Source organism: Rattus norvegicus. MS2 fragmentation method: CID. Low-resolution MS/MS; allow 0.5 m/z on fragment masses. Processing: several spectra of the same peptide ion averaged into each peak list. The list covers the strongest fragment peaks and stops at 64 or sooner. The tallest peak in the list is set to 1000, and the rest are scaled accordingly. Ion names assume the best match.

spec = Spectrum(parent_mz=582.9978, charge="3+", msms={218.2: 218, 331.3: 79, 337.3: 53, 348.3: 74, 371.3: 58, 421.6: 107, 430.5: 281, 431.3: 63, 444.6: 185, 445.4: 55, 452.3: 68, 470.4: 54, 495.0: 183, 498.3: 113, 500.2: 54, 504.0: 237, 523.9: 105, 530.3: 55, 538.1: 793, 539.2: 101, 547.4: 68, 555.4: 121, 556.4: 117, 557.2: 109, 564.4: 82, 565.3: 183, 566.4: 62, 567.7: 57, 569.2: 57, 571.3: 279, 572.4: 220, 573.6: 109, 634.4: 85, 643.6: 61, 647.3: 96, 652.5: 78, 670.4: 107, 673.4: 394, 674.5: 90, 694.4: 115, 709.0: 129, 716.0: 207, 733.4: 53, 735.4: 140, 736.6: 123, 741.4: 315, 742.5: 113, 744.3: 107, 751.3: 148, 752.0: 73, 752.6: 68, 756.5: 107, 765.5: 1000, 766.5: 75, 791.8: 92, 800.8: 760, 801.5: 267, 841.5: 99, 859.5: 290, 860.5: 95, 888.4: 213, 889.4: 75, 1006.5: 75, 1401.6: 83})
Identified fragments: 218.2 -> y_2, 331.3 -> y_3, 337.3 -> y_6²⁺, 371.3 -> b_7²⁺, 430.5 -> y_7²⁺, 444.6 -> b_8²⁺, 495.0 -> y_8-H2O²⁺, 504.0 -> y_8²⁺, 530.3 -> y_9-H2O²⁺, 538.1 -> b_9²⁺, 555.4 -> y_5-NH3, 571.3 -> b_5, 572.4 -> y_5, 573.6 -> y_5 13C, 670.4 -> b_6, 673.4 -> y_6, 674.5 -> y_6 13C, 709.0 -> b_12²⁺ or y_12-H2O²⁺, 741.4 -> b_7, 742.5 -> b_7 13C, 756.5 -> b_13-H2O²⁺, 765.5 -> b_13²⁺, 800.8 -> b_14²⁺, 841.5 -> y_7-H2O, 859.5 -> y_7, 860.5 -> y_7 13C, 888.4 -> b_8, 889.4 -> b_8 13C, 1006.5 -> y_8
Peptide: LKAEEVAFWTQLLAK (very high)
Modifications: none; Theoretical neutral mass: 1745.9716 Da; Share of listed intensity explained: 66%